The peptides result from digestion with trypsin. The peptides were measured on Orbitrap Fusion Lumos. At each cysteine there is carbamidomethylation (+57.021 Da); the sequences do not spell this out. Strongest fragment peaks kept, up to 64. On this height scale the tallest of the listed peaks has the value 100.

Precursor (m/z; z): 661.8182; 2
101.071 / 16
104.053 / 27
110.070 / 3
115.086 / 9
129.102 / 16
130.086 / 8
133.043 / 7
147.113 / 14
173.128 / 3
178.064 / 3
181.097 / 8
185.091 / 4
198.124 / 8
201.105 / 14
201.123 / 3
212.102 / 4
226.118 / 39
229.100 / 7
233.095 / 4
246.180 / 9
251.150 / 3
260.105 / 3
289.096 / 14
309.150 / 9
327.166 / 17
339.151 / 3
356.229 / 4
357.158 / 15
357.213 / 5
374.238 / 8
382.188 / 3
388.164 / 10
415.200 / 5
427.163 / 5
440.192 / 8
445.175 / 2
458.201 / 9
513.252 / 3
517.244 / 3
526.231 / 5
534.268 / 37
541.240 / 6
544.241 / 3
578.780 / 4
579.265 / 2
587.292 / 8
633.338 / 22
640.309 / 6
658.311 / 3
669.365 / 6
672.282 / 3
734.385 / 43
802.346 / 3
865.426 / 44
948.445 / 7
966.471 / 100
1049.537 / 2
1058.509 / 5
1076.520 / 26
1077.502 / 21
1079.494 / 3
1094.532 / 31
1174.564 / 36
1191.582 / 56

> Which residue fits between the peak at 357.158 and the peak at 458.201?
The peaks are 101.043 apart, matching threonine (T) with residue mass 101.048.

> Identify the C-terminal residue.
Residue: lysine (K).

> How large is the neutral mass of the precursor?
Neutral mass: 1321.622 Da; formula: (m/z − 1.00728) × 2.

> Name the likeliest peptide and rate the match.
MPQTMTVCQVK
Conf.: firm
Lower-ranked matches: nothing close

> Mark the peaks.
ion	m/z
imm Q	101.071
imm M	104.053
y1-H2O+	129.102
y1-NH3+	130.086
imm C(cam)	133.043
y1+	147.113
int. TV-CO	173.128
int. PQ-CO	198.124
a2+	201.105
int. TV	201.123
int. PQ	226.118
b2+	229.100
int. TM	233.095
y2+	246.180
int. VC	260.105
int. CQ	289.096
int. PQT	327.166
b3-H2O+	339.151
y3-H2O+	356.229
b3+	357.158
y3-NH3+	357.213
y3+	374.238
int. VCQ	388.164
b4-H2O+	440.192
b4+	458.201
y4-NH3+	517.244
y4+	534.268
y10-H2O++	587.292
y5+	633.338
b6-H2O+	672.282
y6+	734.385
y7+	865.426
y8+	966.471
y9-H2O+	1076.520
y9-NH3+	1077.502
y9+	1094.532
y10-NH3+	1174.564
y10+	1191.582